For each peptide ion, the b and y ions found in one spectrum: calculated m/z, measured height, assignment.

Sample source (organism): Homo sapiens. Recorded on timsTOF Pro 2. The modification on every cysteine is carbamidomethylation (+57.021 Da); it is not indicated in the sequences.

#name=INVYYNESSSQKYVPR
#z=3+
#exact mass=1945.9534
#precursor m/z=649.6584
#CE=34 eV
mass	RA	annotation
228.134	361	b2
272.172	102	y2
327.203	407	b3
371.240	703	y3
482.764	879	y8++
490.266	999	b4
526.280	786	y9++
534.303	481	y4
590.801	222	y10++
647.823	231	y11++
653.329	490	b5
662.398	666	y5
729.355	444	y12++
790.457	111	y6
810.886	509	y13++
860.420	194	y14++
877.489	268	y7
964.521	342	y8
1051.553	509	y9
1180.596	213	y10
1294.639	398	y11
1457.702	194	y12

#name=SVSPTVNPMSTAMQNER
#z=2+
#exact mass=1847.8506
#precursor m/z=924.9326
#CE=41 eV
mass	RA	annotation
371.193	476	b4
472.240	139	b5
546.263	441	y4
571.309	662	b6
677.304	360	y5
685.352	500	b7
748.341	395	y6
849.388	581	y7
936.420	325	y8
1000.477	128	b10
1067.461	383	y9
1164.514	999	y10
1278.557	116	y11
1478.673	128	y13
1575.725	151	y14

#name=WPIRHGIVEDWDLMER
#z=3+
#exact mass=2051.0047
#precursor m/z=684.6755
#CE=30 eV
mass	RA	annotation
397.223	702	b3
430.748	388	b7++
435.202	173	y3
480.282	471	b8++
482.713	520	y7++
544.804	330	b9++
547.235	636	y8++
548.286	107	y4
553.325	83	b4
602.317	248	b10++
663.313	223	y5
690.383	99	b5
747.405	182	b6
752.870	190	b12++
849.392	198	y6
860.489	355	b7
884.944	396	y14++
933.470	999	y15++
959.557	388	b8
964.419	264	y7
1088.600	330	b9
1093.462	83	y8
1192.530	553	y9
1203.627	380	b10
1362.636	182	y11